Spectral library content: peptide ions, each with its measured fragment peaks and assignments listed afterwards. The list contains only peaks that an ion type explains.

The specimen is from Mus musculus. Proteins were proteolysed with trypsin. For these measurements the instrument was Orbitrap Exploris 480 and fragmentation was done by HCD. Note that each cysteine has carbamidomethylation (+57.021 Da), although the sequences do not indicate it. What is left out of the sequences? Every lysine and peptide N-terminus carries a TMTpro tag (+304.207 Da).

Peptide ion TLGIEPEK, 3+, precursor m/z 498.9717
#1 mass=102.055;height=33.4 <immonium E>
#2 mass=143.118;height=4.8 <internal LG-CO>
#3 mass=171.113;height=1.5 <internal LG>
#4 mass=199.108;height=13.9 <internal EP-CO>
#5 mass=209.092;height=6.5 <internal EP-H2O>
#6 mass=227.103;height=4.9 <internal EP>
#7 mass=281.679;height=2.5 <y2-H2O++>
#8 mass=305.214;height=8.7 <whole tag>
#9 mass=330.206;height=1.8 <y3-H2O++>
#10 mass=339.211;height=19.2 <y3++>
#11 mass=378.267;height=2.1 <a1>
#12 mass=406.262;height=18.9 <b1>
#13 mass=451.320;height=40.3 <y1>
#14 mass=491.351;height=3.1 <a2>
#15 mass=501.336;height=2.5 <b2-H2O>
#16 mass=519.346;height=14.3 <b2>
#17 mass=548.373;height=2.2 <a3>
#18 mass=558.357;height=2.3 <b3-H2O>
#19 mass=562.352;height=11.1 <y2-H2O>
#20 mass=576.367;height=100.0 <b3>
#21 mass=580.362;height=37.2 <y2>
#22 mass=661.457;height=15.5 <a4>
#23 mass=677.415;height=32.6 <y3>
#24 mass=689.451;height=26.0 <b4>
#25 mass=788.447;height=3.5 <y4-H2O>
#26 mass=790.499;height=3.2 <a5>
#27 mass=818.494;height=8.7 <b5>
Reliability: 99%

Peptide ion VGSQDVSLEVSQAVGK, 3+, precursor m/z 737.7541
#1 mass=101.071;height=28.8 <immonium Q>
#2 mass=305.214;height=41.4 <whole tag>
#3 mass=330.166;height=12.4 <internal SLE>
#4 mass=404.282;height=18.9 <b1>
#5 mass=451.320;height=76.5 <y1>
#6 mass=508.341;height=100.0 <y2>
#7 mass=607.410;height=60.4 <y3>
#8 mass=676.393;height=20.0 <b4>
#9 mass=678.446;height=34.1 <y4>
#10 mass=791.421;height=82.2 <b5>
#11 mass=890.490;height=48.2 <b6>
#12 mass=893.537;height=15.3 <y6>
#13 mass=959.511;height=52.6 <b7-H2O>
#14 mass=977.522;height=42.7 <b7>
#15 mass=1090.606;height=12.6 <b8>
#16 mass=1219.648;height=25.1 <b9>
Reliability: 99%

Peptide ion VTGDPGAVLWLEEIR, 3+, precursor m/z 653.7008
#1 mass=102.055;height=54.3 <immonium E>
#2 mass=159.091;height=43.4 <immonium W>
#3 mass=175.119;height=39.6 <y1>
#4 mass=288.204;height=26.3 <y2>
#5 mass=305.214;height=44.0 <whole tag>
#6 mass=404.283;height=22.1 <b1>
#7 mass=505.330;height=23.5 <b2>
#8 mass=546.288;height=19.3 <y4>
#9 mass=659.372;height=24.0 <y5>
#10 mass=677.377;height=100.0 <b4>
#11 mass=831.454;height=23.9 <b6>
#12 mass=845.450;height=52.5 <y6>
#13 mass=902.492;height=33.7 <b7>
#14 mass=958.537;height=24.2 <y7>
Reliability: 99%

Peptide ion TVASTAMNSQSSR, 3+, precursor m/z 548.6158
#1 mass=101.071;height=6.2 <immonium Q>
#2 mass=104.053;height=33.3 <immonium M>
#3 mass=112.087;height=5.4 <immonium R-NH3>
#4 mass=158.092;height=7.9 <y1-NH3>
#5 mass=175.119;height=20.6 <y1>
#6 mass=216.098;height=7.1 <internal SQ>
#7 mass=245.125;height=4.8 <y2-NH3>
#8 mass=246.091;height=6.7 <internal MN>
#9 mass=262.151;height=8.4 <y2>
#10 mass=305.214;height=7.0 <whole tag>
#11 mass=332.156;height=5.9 <y3-NH3>
#12 mass=349.183;height=16.4 <y3>
#13 mass=406.262;height=50.0 <b1>
#14 mass=460.214;height=6.1 <y4-NH3>
#15 mass=477.241;height=13.6 <y4>
#16 mass=477.335;height=9.1 <a2>
#17 mass=487.320;height=9.1 <b2-H2O>
#18 mass=505.330;height=100.0 <b2>
#19 mass=546.263;height=4.6 <y5-H2O>
#20 mass=564.274;height=39.2 <y5>
#21 mass=576.367;height=67.6 <b3>
#22 mass=645.389;height=41.6 <b4-H2O>
#23 mass=660.306;height=7.3 <y6-H2O>
#24 mass=661.290;height=20.2 <y6-NH3>
#25 mass=663.399;height=24.3 <b4>
#26 mass=678.316;height=74.0 <y6>
#27 mass=746.437;height=36.3 <b5-H2O>
#28 mass=764.447;height=16.6 <b5>
#29 mass=791.347;height=4.3 <y7-H2O>
#30 mass=792.330;height=16.1 <y7-NH3>
#31 mass=809.357;height=57.4 <y7>
#32 mass=817.474;height=8.3 <b6-H2O>
#33 mass=835.484;height=16.7 <b6>
#34 mass=863.368;height=6.3 <y8-NH3>
#35 mass=880.394;height=26.9 <y8>
#36 mass=981.443;height=6.9 <y9>
#37 mass=1068.474;height=4.9 <y10>
Reliability: 99%

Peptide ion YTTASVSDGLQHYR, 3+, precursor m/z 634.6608
#1 mass=110.071;height=29.7 <immonium H>
#2 mass=136.076;height=19.0 <immonium Y>
#3 mass=158.093;height=13.8 <y1-NH3>
#4 mass=159.113;height=20.6 <internal SV-CO>
#5 mass=175.119;height=59.9 <y1>
#6 mass=187.108;height=7.6 <internal SV>
#7 mass=260.088;height=8.9 <internal SDG>
#8 mass=305.214;height=21.8 <whole tag>
#9 mass=321.156;height=7.7 <y2-NH3>
#10 mass=338.182;height=22.6 <y2>
#11 mass=387.206;height=8.9 <y6++>
#12 mass=440.283;height=9.7 <a1>
#13 mass=458.215;height=14.4 <y3-NH3>
#14 mass=468.278;height=43.4 <b1>
#15 mass=475.241;height=28.2 <y3>
#16 mass=551.314;height=23.2 <b2-H2O>
#17 mass=569.325;height=40.4 <b2>
#18 mass=586.272;height=8.3 <y4-NH3>
#19 mass=603.300;height=30.9 <y4>
#20 mass=652.362;height=45.6 <b3-H2O>
#21 mass=670.373;height=55.2 <b3>
#22 mass=713.416;height=8.8 <a4>
#23 mass=716.383;height=9.8 <y5>
#24 mass=723.400;height=8.4 <b4-H2O>
#25 mass=741.410;height=49.7 <b4>
#26 mass=756.378;height=9.6 <y6-NH3>
#27 mass=773.405;height=84.0 <y6>
#28 mass=800.448;height=7.5 <a5>
#29 mass=810.432;height=51.2 <b5-H2O>
#30 mass=828.443;height=48.1 <b5>
#31 mass=888.432;height=33.1 <y7>
#32 mass=957.453;height=8.3 <y8-H2O>
#33 mass=958.439;height=12.1 <y8-NH3>
#34 mass=975.464;height=100.0 <y8>
#35 mass=1074.533;height=16.1 <y9>
#36 mass=1161.565;height=19.0 <y10>
Reliability: 99%